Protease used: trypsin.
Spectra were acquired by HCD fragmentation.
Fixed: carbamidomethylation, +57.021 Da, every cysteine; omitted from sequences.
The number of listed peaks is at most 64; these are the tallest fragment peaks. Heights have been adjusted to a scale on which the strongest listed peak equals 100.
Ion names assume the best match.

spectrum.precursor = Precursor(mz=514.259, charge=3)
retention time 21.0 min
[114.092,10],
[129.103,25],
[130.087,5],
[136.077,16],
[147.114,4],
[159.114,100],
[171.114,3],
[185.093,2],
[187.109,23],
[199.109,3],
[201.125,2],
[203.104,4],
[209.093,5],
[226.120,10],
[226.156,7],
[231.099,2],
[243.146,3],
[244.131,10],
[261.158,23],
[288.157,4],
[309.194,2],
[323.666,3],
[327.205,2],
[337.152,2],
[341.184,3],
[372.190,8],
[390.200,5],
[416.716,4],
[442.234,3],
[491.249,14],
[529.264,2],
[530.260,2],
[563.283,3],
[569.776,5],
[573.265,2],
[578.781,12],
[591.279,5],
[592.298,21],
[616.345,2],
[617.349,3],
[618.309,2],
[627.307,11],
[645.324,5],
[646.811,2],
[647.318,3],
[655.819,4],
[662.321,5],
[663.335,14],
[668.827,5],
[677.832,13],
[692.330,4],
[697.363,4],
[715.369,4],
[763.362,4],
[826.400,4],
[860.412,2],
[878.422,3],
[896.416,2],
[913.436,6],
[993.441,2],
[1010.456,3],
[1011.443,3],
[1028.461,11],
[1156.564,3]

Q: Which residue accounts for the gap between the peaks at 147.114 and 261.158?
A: A residue mass of 114.043, that of asparagine (N), matches the observed gap of 114.044.

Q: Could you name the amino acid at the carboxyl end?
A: Residue: lysine (K).

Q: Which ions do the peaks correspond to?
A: {"129.103": "y_1-H2O+", "130.087": "y_1-NH3+", "136.077": "imm(Y)", "147.114": "y_1+", "159.114": "a_2+", "171.114": "internal-TP-CO", "185.093": "internal-TT-H2O", "187.109": "b_2+", "199.109": "internal-TP", "201.125": "internal-VT", "203.104": "internal-TT", "226.156": "internal-PK", "231.099": "internal-TE", "243.146": "y_2-H2O+", "244.131": "y_2-NH3+", "261.158": "y_2+", "288.157": "b_3+", "309.194": "internal-TPK-H2O", "327.205": "internal-TPK", "341.184": "internal-PKN(+0.98)", "372.190": "y_3-H2O+", "390.200": "y_3+", "442.234": "internal-TPKN(+0.98)", "491.249": "y_4+", "569.776": "y_10-H2O++", "578.781": "y_10++", "591.279": "internal-PKN(+0.98)SY", "592.298": "y_5+", "618.309": "y_11-H2O++", "627.307": "y_11++", "645.324": "y_6-H2O+", "662.321": "internal-PKN(+0.98)SYA", "663.335": "y_6+", "668.827": "y_12-H2O++", "677.832": "y_12++", "697.363": "b_7-H2O+", "715.369": "b_7+", "826.400": "y_7+", "860.412": "b_8-H2O+", "913.436": "y_8+", "1010.456": "y_9-H2O+", "1028.461": "y_9+", "1156.564": "y_10+"}

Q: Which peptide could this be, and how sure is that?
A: SVTPKN(+0.98)SYATTENK
Confidence: 99%
Competing matches: -

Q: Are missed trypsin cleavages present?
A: 1 altogether: after K5.

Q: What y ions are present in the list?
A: y1, y2, y3, y4, y5, y6, y7, y8, y9, y10, y11 and y12.

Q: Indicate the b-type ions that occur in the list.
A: b2, b3 and b7.

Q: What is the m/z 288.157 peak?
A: The annotation at m/z 288.157 is b_3+, which stands for the first 3 residues (SVT), charge 1+.